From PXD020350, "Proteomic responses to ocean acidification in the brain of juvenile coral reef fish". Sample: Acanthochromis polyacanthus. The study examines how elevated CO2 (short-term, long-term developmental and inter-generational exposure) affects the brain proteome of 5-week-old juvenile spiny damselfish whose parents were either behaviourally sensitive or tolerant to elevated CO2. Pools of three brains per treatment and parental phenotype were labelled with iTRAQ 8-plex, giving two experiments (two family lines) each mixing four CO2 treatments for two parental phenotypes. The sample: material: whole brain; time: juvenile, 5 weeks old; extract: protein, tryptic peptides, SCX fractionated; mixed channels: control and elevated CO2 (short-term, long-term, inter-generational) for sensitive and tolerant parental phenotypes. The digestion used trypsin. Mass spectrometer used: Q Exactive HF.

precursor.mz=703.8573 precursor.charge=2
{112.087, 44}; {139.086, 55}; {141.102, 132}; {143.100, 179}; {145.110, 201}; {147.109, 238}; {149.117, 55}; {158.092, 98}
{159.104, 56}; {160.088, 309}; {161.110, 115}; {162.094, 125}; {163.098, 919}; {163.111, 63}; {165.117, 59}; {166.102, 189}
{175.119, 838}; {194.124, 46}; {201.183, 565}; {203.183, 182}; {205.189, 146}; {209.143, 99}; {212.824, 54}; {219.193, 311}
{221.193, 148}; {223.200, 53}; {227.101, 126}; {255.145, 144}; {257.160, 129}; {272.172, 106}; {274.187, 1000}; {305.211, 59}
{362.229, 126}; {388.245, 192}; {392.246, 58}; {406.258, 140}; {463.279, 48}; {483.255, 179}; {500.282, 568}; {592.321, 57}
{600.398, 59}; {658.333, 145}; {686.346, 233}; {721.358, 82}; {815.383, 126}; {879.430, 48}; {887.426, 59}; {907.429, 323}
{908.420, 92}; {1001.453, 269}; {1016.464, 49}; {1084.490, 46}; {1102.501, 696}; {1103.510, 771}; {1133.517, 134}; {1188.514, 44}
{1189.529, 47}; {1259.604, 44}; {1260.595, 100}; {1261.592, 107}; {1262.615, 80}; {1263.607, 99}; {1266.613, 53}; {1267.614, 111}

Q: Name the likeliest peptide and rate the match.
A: [iTRAQ8plex]-TGEEGEPEVR (99%)

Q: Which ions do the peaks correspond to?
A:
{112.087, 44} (imm(R-NH3)); {139.086, 55} (unknown); {141.102, 132} (unknown); {143.100, 179} (unknown); {145.110, 201} (unknown); {147.109, 238} (unknown); {149.117, 55} (unknown); {158.092, 98} (y_1-NH3)
{159.104, 56} (unknown); {160.088, 309} (unknown); {161.110, 115} (unknown); {162.094, 125} (unknown); {163.098, 919} (unknown); {163.111, 63} (unknown); {165.117, 59} (unknown); {166.102, 189} (unknown)
{175.119, 838} (y_1); {194.124, 46} (unknown); {201.183, 565} (unknown); {203.183, 182} (unknown); {205.189, 146} (unknown); {209.143, 99} (unknown); {212.824, 54} (unknown); {219.193, 311} (unknown)
{221.193, 148} (unknown); {223.200, 53} (unknown); {227.101, 126} (unknown); {255.145, 144} (unknown); {257.160, 129} (y_2-NH3); {272.172, 106} (unknown); {274.187, 1000} (y_2); {305.211, 59} (intact tag)
{362.229, 126} (unknown); {388.245, 192} (unknown); {392.246, 58} (unknown); {406.258, 140} (b_1); {463.279, 48} (b_2); {483.255, 179} (y_4-NH3); {500.282, 568} (y_4); {592.321, 57} (b_3)
{600.398, 59} (unknown); {658.333, 145} (unknown); {686.346, 233} (y_6); {721.358, 82} (b_4); {815.383, 126} (y_7); {879.430, 48} (a_6); {887.426, 59} (unknown); {907.429, 323} (b_6)
{908.420, 92} (unknown); {1001.453, 269} (y_9); {1016.464, 49} (unknown); {1084.490, 46} (unknown); {1102.501, 696} (unknown); {1103.510, 771} (unknown); {1133.517, 134} (b_8); {1188.514, 44} (unknown)
{1189.529, 47} (unknown); {1259.604, 44} (unknown); {1260.595, 100} (unknown); {1261.592, 107} (unknown); {1262.615, 80} (unknown); {1263.607, 99} (unknown); {1266.613, 53} (unknown); {1267.614, 111} (unknown)

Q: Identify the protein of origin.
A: PBX homeobox interacting protein 1 (A0A3Q1GNP3), residues 202 to 211 (not unique: other genes encoding it, 1).

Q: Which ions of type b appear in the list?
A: b1, b2, b3, b4, b6 and b8.